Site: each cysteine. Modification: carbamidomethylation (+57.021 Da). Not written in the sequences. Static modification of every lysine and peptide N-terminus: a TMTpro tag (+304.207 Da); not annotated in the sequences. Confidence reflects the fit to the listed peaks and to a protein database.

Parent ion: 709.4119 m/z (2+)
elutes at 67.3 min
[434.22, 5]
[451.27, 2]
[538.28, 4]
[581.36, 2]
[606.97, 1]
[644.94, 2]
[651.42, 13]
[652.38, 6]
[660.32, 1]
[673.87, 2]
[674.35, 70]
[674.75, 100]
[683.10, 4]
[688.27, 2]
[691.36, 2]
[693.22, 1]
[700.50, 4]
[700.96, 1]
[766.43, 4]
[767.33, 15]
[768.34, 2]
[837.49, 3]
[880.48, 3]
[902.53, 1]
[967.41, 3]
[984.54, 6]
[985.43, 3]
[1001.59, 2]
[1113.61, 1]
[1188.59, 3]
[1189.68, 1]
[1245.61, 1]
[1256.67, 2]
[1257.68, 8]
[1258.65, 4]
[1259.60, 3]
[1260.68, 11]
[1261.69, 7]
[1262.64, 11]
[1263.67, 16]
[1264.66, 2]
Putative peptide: EFADLSK
Reliability: 99%
Modifications: only the fixed ones | Mass error: -1.2 ppm | Share of listed intensity explained: 21% | Bond coverage: 6 of 6 | Taxon: Streptomyces formicae | Precursor neutral mass: 1416.809 Da | Order taken from the database: none
Annotated peaks: y(1) at 451.27; y(2) at 538.28; b(2) at 581.36; y(3) at 651.42; b(3) at 652.38; precursor-18^2+ at 700.50; y(4) at 766.43; b(4) at 767.33; b(4) iso1 at 768.34; y(5) at 837.49; b(5) at 880.48; b(6) at 967.41; y(6) at 984.54; y(6) iso1 at 985.43

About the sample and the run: The sample analysed here came from Streptomyces formicae. Recorded for this sample: material: whole-cell biomass; medium: SFM agar; time: 5 days growth. Proteolysis: trypsin. Recorded with CID fragmentation (instrument: Orbitrap Eclipse). Fragment tolerance: 0.5 m/z.